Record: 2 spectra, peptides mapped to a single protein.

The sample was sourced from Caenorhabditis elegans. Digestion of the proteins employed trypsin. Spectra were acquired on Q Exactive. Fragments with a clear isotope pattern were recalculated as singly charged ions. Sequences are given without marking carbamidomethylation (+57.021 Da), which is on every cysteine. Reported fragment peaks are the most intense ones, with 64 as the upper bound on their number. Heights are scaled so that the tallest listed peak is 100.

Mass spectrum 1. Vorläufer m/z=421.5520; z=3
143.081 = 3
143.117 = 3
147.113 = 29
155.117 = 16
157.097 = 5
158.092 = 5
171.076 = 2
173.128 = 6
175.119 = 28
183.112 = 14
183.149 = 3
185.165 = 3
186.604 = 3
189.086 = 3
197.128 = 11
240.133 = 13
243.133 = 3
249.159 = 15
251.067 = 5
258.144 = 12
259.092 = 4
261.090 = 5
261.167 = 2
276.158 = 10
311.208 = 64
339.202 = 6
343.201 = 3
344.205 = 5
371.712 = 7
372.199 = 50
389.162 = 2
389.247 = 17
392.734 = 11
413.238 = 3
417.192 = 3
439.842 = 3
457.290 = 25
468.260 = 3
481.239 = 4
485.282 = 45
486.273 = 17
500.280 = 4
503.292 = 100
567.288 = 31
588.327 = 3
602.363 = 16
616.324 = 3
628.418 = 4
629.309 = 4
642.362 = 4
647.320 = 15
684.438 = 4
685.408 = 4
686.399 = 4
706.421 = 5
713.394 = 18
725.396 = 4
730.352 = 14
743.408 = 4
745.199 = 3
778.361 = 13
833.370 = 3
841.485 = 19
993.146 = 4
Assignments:
| m/z | ion |
|---|---|
| 147.11 | y1 |
| 186.60 | b3^2 |
| 258.14 | y2-18 |
| 276.16 | y2 |
| 344.21 | a3 |
| 372.20 | b3 |
| 389.25 | y3 |
| 457.29 | a4 |
| 468.26 | b4-17 |
| 485.28 | b4 |
| 500.28 | y4-18 |
| 588.33 | a5 |
| 616.32 | b5 |
| 629.31 | y5-18 |
| 647.32 | y5 |
| 778.36 | y6 |
Shortlist:
1. RSQIMEEIEK | 99%

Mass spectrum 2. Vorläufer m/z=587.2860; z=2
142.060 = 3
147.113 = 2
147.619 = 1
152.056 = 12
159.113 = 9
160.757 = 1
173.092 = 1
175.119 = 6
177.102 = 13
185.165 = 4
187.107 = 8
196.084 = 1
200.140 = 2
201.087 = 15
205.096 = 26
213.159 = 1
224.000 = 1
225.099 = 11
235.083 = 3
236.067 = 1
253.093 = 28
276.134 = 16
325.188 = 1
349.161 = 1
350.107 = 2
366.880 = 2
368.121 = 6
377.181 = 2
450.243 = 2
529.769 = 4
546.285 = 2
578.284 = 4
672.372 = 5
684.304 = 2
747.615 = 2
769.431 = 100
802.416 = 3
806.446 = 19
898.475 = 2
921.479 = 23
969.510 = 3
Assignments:
| m/z | ion |
|---|---|
| 175.12 | y1 |
| 225.10 | a2 |
| 235.08 | b2-18 |
| 253.09 | b2 |
| 350.11 | b3-18 |
| 368.12 | b3 |
| 450.24 | y3 |
| 529.77 | y9^2 |
| 578.28 | p-18^2 |
| 806.45 | y7 |
| 921.48 | y8 |
Shortlist:
1. DHDGSVIQFR | 99%

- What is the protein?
  DNA-directed RNA polymerase subunit (rpoa-1, G5ED21).